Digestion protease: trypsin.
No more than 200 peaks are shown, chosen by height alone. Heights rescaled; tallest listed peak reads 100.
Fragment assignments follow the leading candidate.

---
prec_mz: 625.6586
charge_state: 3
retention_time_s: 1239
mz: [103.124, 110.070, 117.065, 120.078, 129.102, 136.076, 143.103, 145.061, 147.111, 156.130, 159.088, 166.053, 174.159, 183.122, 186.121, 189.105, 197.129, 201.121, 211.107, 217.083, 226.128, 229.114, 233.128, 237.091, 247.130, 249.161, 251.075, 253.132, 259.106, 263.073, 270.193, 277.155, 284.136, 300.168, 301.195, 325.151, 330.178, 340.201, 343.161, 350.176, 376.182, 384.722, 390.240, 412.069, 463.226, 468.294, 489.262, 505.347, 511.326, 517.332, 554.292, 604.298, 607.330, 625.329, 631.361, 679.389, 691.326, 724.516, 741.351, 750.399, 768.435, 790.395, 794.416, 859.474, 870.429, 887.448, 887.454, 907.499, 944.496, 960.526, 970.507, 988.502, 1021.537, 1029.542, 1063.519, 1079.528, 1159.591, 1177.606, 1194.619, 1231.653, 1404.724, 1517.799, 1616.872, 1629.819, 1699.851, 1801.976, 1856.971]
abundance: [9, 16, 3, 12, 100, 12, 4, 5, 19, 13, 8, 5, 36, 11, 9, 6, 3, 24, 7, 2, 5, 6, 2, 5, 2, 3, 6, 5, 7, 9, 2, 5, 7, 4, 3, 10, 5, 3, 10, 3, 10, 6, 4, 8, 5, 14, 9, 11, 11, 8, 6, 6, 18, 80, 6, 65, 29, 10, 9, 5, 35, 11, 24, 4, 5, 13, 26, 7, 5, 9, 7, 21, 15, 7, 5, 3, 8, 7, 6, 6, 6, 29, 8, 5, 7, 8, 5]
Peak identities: y1 +K 147.11, y3 +ND 376.18, y4 +I 489.26, y5 +D 604.30, y6 +S 691.33, y7 +V 790.40, y8 +P 887.45, y12 1404.72, y13 +I 1517.80, y14 +V 1616.87, b2 +GS 145.06, b3 +N 259.11, b9 988.50, b14(2+) 750.40, y1-18 129.10, y8-17 870.43, b9-18 970.51, a2 117.07, a9 960.53, int(DIN) 343.16, immonium Y 136.08
Suggested sequence: GSNVIRPYTPVSDINDK
Reliability: very high, 99%
Mods: none | Molecular formula: C81H131N23O28 | Cleavages seen: 11 of 16 | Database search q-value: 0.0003 | Precursor neutral mass: 1873.954 Da | Order not fixed by the main ion series: G1-S2, R6-T9, N15-D16